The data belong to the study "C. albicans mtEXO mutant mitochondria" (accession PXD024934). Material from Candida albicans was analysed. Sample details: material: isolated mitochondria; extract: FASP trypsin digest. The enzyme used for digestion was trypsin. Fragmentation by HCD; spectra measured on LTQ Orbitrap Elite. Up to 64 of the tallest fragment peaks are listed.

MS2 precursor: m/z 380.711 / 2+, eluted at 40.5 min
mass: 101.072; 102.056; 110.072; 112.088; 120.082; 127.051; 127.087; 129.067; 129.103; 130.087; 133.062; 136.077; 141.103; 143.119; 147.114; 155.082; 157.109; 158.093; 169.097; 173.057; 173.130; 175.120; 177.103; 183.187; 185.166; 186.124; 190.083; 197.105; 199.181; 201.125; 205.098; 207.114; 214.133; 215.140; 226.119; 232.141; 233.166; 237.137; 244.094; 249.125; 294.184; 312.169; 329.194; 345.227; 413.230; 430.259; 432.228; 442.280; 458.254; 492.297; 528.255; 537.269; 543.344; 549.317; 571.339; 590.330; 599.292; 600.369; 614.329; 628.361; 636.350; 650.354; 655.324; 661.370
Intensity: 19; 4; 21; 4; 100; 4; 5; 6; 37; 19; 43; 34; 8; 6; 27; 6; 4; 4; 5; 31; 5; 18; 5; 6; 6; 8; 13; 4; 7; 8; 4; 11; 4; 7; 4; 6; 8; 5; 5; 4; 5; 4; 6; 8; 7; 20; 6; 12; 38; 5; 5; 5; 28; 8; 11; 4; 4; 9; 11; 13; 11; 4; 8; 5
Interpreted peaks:
immonium F 120.082
y1 133.062
b4 458.254
y2-NH3 173.057
a5 543.344
a4 430.259
b6 628.361
y2 190.083
b5 571.339
a6 600.369
y4-H2O 432.228
b2 214.133
immonium R-NH3 112.088
b2-NH3 197.105
Proposed sequence: RGPFLGN (0.85) / something unlisted (0.15)
Matched intensity: 43%; Protein match: Mitochondrial import inner membrane translocase subunit TIM23 (TIM23, Q59YG5); Organism: Candida albicans; Precursor neutral mass: 759.407 Da